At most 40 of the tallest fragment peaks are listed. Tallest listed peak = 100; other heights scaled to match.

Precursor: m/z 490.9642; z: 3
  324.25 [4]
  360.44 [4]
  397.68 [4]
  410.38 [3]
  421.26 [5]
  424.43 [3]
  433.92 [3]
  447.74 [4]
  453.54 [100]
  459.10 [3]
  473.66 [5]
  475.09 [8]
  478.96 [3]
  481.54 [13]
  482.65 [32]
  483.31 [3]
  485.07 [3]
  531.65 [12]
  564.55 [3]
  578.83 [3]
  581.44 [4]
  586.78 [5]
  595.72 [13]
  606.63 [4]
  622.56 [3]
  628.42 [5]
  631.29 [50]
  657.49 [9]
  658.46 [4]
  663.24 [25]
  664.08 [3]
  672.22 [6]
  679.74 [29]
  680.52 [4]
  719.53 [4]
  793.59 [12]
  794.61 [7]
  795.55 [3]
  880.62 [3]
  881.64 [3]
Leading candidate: LPAQLTKPHVAPAK
Match probability: 99%
Not ruled out: none
Chemical formula: C68H115N19O17 | Calculated mass: 1469.8718 Da | Precursor mass error: -0.7 ppm | Explained intensity: 60% | From protein: allene-oxide cyclase (SELMODRAFT_124720, D8RE72) | Position in protein: 143-156 | Species: Selaginella moellendorffii | Precursor neutral mass: 1469.871 Da
Fragment assignments:
360.44  y7++
410.38  b4
424.43  y8++
453.54  y13+++
531.65  y10++
578.83  b11++
595.72  y11++
631.29  y12++
663.24  b13++
679.74  y13++
719.53  y7

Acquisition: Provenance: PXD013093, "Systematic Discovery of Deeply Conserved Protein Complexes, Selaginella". The sample was obtained from Selaginella moellendorffii. Sample details: run type: fraction series; material: green tissue; extract: native protein extract, size exclusion chromatography; fraction: SEC fraction 26. Protease: trypsin. Instrument used: Orbitrap Fusion Lumos. Fragments were measured at unit resolution, so match them within 0.5 m/z.